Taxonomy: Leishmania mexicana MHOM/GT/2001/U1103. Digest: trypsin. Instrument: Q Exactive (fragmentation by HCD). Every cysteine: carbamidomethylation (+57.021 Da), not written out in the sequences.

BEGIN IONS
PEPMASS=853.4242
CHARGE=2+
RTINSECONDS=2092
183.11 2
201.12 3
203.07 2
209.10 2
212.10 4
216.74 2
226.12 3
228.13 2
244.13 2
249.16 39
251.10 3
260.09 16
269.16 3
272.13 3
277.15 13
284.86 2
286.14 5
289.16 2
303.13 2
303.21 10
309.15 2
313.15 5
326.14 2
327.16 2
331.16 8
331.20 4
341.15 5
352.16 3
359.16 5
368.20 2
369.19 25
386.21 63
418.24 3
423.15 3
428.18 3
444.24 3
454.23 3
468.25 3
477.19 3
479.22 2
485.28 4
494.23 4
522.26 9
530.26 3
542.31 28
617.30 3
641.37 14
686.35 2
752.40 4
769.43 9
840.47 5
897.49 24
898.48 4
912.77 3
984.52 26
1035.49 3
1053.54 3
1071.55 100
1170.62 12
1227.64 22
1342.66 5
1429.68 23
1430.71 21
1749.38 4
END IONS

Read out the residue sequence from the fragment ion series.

The precursor, m/z 853.4242 with charge state 2+, has neutral mass 1704.834 Da.

y ladder (C-terminus first), start = water + proton (19.018):
y2 289.16: +270.14 = a gap that fits N + R (order open)
y3 386.21: +97.05 = P
y4 485.28: +99.07 = V
y5 542.31: +57.03 = G
y6 641.37: +99.06 = V
y7 769.43: +128.06 = Q
y8 840.47: +71.04 = A
y9 897.49: +57.02 = G
y10 984.52: +87.03 = S
y11 1071.55: +87.03 = S
y12 1170.62: +99.07 = V
y13 1227.64: +57.02 = G
y14 1342.66: +115.02 = D
y15 1429.68: +87.02 = S
Last y -> MH+ (whole peptide): 276.16 = a gap that fits L/I + Y (order open)

b series read N-terminus first; origin at a proton (1.007):
b2 277.15: +276.14 = a gap that fits L/I + Y (order open)
b4 479.22: +202.07 = a gap that fits A + M, or D + S (order open)

These steps get as far as <276.14>SDGVSSGAQVGVP<270.14>, leaving the gaps open.

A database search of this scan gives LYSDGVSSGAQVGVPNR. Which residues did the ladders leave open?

LY accounts for the 276.14 gap (calc. 276.147).
NR accounts for the 270.14 gap (calc. 270.144).
Total: 1704.843 Da calculated, 1704.834 Da from the precursor.

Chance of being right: 0.90
Fragment annotation: y11 (1071.55) | y3 (386.21) | a2 (249.16) | y5 (542.31) | y10 (984.52) | y3-NH3 (369.19) | y9 (897.49) | y15 (1429.68) | y13 (1227.64) | int(SDG) (260.09) | y6 (641.37) | b2 (277.15) | y12 (1170.62) | y7 (769.43) | int(GVSS) (331.16) | y14 (1342.66) | int(SDGV) (359.16) | y8 (840.47) | y7-NH3 (752.40) | y4 (485.28) | int(PN) (212.10) | int(YSDG) (423.15) | int(YS) (251.10) | y11-H2O (1053.54) | y4-NH3 (468.25) | b6-H2O (617.30) | int(GVS-H2O) (226.12) | y2-NH3 (272.13) | y3-H2O (368.20) | int(GVS) (244.13) | b4 (479.22) | int(SD) (203.07) | y2 (289.16) | int(QV) (228.13) | int(SSGA) (303.13)